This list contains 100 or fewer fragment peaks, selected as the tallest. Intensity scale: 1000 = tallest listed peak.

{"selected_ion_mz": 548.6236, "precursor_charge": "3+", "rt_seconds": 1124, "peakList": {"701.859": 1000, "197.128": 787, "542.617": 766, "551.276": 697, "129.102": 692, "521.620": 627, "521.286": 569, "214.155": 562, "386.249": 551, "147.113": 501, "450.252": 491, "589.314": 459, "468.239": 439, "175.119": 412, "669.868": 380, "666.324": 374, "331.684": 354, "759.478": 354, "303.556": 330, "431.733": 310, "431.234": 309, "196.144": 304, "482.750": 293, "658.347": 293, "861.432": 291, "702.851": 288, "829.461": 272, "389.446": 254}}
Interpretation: QISTLHAQVTDM(ox)RK
Confidence in the match: high
Elemental formula: C68H118N22O23S
Calculated monoisotopic mass: 1642.8461 Da
Matched intensity: 59%
Backbone bonds with an ion: 7 of 13
Stretches of unproven order: Q1-I2, T4-L5, A7-V9, T10-D11, M12-R13
Ions assigned: y1-H2O 129.102, y1 147.113, a2 214.155, b6-H2O(2+) 331.684, y3-CH4SO 386.249, b8-H2O(2+) 431.234, b8-H2O(2+) M+1 431.733, y3 450.252, y12(3+) 468.239, y8(2+) 482.750, precursor-H2O(3+) 542.617, y9(2+) 551.276, y11(2+) 658.347, y5 666.324, y12(2+) 701.859

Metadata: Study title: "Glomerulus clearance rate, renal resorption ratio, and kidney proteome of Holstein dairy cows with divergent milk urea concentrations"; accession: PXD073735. Species sampled: Bos taurus. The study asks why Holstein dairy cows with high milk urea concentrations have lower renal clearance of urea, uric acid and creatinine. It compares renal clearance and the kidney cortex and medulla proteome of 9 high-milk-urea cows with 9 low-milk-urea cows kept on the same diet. Sample conditions: strain: German Holstein; material: kidney cortex and medulla; medium: total mixed ration, 15% crude protein. Peptides were produced with trypsin as the protease. Instrument of acquisition: Q Exactive HF.